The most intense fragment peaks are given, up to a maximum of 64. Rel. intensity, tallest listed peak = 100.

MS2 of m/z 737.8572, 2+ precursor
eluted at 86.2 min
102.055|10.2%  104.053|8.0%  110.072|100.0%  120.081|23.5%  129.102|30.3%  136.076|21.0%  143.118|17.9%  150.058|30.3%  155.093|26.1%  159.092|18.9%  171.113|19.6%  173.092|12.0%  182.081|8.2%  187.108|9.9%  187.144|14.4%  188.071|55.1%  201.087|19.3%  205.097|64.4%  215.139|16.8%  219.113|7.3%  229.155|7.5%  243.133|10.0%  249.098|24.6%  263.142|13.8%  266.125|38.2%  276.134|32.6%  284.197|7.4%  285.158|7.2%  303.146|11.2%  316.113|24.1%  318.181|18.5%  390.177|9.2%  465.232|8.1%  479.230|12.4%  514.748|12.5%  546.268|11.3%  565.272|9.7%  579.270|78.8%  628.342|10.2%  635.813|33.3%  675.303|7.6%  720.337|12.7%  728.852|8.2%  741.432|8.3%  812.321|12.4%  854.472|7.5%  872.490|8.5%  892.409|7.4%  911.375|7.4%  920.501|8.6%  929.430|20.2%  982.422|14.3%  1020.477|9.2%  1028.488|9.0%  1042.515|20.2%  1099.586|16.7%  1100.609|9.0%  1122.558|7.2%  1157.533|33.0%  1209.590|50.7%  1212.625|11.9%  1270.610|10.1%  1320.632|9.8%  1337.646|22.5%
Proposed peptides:
- HQSSDRFVAELW (confidence 0.99)
Precursor error: -0.2 ppm; Backbone bonds with an ion: 8 of 11; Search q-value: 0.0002; Source protein: Myosin-10 (MYH10, P35580); Residues: 608-619; Measured neutral mass: 1473.700 Da
Fragment matches: y1 (205.10) | y2 (318.18) | y7 (920.50) | y9 (1122.56) | y10 (1209.59) | y11 (1337.65) | b2 (266.13) | b8^2+ (479.23) | b9 (1028.49) | b9^2+ (514.75) | b10 (1157.53) | b10^2+ (579.27) | b11 (1270.61) | b11^2+ (635.81) | y11-NH3 (1320.63) | b2-NH3 (249.10) | parent-H2O^2+ (728.85) | internal VA-CO (143.12) | internal VA (171.11) | internal AE-CO (173.09) | internal AE (201.09) | internal EL-CO (215.14) | internal EL (243.13) | Imm-E (102.06) | Imm-H (110.07) | Imm-F (120.08) | Imm-W (159.09)

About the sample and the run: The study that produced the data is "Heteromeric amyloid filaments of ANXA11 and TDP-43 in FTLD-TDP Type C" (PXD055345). Organism(s): Homo sapiens. Experimental condition: material: prefrontal cortex, sarkosyl-insoluble filament extract; clinical group: FTLD-TDP type C; extract: sarkosyl-insoluble, chymotrypsin digest; fraction: 3. Proteins were proteolysed with chymotrypsin. Note that the data were acquired on Q Exactive Plus with HCD fragmentation.